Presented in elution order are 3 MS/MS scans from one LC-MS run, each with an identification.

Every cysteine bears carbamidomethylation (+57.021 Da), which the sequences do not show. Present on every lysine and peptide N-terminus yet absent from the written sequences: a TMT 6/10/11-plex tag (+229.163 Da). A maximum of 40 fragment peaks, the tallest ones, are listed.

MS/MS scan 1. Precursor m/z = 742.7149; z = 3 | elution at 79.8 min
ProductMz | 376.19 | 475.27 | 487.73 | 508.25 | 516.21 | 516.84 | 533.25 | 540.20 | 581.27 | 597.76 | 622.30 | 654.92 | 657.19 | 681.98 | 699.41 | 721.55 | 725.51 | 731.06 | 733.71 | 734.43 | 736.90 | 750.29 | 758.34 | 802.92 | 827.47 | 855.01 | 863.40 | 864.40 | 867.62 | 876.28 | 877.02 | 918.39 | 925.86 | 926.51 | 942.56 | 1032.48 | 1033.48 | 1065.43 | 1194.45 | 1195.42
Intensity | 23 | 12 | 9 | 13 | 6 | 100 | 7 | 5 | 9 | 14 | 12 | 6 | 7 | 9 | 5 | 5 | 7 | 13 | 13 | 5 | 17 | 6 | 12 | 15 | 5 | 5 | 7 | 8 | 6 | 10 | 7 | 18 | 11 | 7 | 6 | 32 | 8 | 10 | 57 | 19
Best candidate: EITNACFEPANQM[+15.9949]VK, 0.99
Identified fragments:
mz,ion
516.84,y7^2
1194.45,b8
1032.48,y7
376.19,y1
1195.42,b8+i
918.39,b6
736.90,prec-H2O^3
802.92,b12^2
597.76,b8^2
622.30,y3
475.27,y2
758.34,b5
1065.43,b7
876.28,b13^2
681.98,b10^2
581.27,y8^2
1033.48,y7+i
864.40,y5
533.25,b7^2
750.29,y4
654.92,y9^2
827.47,y12^2

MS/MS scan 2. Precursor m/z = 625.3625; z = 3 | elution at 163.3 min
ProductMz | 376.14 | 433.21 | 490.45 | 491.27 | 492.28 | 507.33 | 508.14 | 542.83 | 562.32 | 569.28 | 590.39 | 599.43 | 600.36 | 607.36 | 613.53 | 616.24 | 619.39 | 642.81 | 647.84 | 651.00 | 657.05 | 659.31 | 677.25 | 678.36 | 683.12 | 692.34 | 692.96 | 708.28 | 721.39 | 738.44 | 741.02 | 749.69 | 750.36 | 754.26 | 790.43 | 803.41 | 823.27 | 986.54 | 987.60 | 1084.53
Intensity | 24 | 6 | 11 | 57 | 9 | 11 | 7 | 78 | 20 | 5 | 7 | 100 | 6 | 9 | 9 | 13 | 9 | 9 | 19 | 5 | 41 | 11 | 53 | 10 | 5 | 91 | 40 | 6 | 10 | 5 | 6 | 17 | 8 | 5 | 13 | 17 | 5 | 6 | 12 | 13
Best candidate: LFPDTPLALDAN[+0.9840]K, 0.99
Identified fragments:
mz,ion
599.43,b9^2
692.34,b11^2
542.83,b8^2
491.27,y2
677.25,y4
657.05,b10^2
692.96,y11^2
376.14,y1
562.32,y3
647.84,b10-H2O^2
749.69,b12^2
803.41,b5
1084.53,b8
790.43,y5
507.33,b7^2
659.31,y4-H2O
678.36,y4+i
492.28,y2+i
619.39,prec-H2O^3
590.39,b9-H2O^2
741.02,b12-H2O^2
569.28,b3-H2O

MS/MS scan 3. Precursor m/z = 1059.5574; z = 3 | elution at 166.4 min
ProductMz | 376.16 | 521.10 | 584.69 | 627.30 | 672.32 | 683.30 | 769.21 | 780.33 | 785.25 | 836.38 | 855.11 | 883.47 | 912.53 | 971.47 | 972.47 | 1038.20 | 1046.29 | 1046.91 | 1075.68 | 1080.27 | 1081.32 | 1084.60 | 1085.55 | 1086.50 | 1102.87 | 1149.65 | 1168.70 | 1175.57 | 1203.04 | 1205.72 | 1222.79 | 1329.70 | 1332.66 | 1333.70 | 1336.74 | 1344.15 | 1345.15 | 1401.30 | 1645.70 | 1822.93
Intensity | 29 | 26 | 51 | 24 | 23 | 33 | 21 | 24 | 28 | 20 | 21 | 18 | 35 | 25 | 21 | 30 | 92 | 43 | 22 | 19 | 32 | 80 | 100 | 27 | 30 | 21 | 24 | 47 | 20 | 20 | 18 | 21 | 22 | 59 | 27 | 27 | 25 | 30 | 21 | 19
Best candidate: EVVDEGLIPGDGLGAAGLDSSFYGHLK at M+2, 0.90
Identified fragments:
mz,ion
1046.29,y19^2
1084.60,b8
584.69,y8^2
683.30,y4
1102.87,y20^2
376.16,y1
1344.15,b25^2
971.47,b7
672.32,b4
1149.65,y8-H2O
883.47,y15^2

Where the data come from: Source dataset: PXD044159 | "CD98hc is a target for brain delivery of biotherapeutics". This one is from Homo sapiens. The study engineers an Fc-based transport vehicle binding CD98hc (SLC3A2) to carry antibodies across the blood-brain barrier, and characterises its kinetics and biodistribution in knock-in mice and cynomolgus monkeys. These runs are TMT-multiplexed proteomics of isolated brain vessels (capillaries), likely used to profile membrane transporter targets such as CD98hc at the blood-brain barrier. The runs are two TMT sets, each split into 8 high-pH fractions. Protein cleavage by trypsin. Note that the data were acquired on Orbitrap Fusion with CID fragmentation. MS2 resolution: low (0.5 m/z tolerance).